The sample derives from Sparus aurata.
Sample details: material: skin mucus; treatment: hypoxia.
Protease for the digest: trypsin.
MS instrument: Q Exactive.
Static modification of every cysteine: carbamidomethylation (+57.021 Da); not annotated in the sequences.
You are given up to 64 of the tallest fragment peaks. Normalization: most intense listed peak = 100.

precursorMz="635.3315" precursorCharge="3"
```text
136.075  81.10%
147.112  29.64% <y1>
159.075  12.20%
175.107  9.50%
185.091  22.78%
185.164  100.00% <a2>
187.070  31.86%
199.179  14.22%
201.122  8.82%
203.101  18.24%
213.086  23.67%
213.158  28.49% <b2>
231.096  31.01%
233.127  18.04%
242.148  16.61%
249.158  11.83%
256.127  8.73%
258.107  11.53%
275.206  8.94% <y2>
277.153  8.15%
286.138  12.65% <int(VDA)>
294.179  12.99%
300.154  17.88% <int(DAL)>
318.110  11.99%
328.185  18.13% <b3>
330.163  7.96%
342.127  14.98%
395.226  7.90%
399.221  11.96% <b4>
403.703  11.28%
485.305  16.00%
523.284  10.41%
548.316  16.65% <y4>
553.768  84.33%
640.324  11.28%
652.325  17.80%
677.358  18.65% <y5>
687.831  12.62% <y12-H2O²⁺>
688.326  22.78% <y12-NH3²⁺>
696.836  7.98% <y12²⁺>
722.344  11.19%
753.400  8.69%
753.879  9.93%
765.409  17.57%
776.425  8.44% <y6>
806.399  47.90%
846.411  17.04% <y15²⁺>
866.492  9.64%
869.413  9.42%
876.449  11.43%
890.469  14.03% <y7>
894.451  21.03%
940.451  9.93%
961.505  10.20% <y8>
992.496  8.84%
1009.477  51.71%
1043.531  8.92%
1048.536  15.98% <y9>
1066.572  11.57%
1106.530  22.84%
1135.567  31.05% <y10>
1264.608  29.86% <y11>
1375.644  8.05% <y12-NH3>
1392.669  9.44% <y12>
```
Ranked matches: {"LVDALQESSANVESWKK": "99%"}
Modifications: none
Theoretical neutral mass: 1902.9687 Da
Precursor mass error: +2.1 ppm
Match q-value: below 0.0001
From protein: Homer scaffold protein 2 (HOMER2, A0A671Y710)
Protein's organism: Sparus aurata
Likely interfering peptide: YPDELEQTFK [z=2] - y2 (294.179), y3 (395.226), y4 (523.284), y5 (652.325), y6 (765.409), y7 (894.451), y8 (1009.477), y9 (1106.530)